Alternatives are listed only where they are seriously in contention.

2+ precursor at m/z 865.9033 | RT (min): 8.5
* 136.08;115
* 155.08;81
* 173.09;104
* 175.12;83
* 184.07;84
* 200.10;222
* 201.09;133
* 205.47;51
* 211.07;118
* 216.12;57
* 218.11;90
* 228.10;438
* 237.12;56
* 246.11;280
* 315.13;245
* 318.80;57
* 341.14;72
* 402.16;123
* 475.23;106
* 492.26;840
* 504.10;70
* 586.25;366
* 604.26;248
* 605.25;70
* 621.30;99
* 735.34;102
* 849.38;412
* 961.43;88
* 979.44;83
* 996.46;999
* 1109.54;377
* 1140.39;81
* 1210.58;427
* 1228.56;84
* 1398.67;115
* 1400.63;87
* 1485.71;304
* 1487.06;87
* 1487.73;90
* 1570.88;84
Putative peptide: [+57.0215]-STSSTTIFNNEPGYR
Confidence: likely, 70%
Identified fragments: 175.12 (y1 +R), 492.26 (y4 +PGY), 621.30 (y5 +E), 849.38 (y7 +NN), 1109.54 (y9 +IF), 1210.58 (y10 +T), 1398.67 (y12 +ST), 1485.71 (y13 +S), 246.11 (b2 +[+57.0215]-ST), 735.34 (b7), 996.46 (b9 +FN), 475.23 (y4-NH3), 228.10 (b2-H2O), 315.13 (b3-H2O), 402.16 (b4-H2O), 604.26 (b6-H2O), 979.44 (b9-NH3), 218.11 (a2), 155.08 (internal-PG), 341.14 (internal-NEP), 136.08 (Y immonium)

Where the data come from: The enzyme used for digestion was trypsin.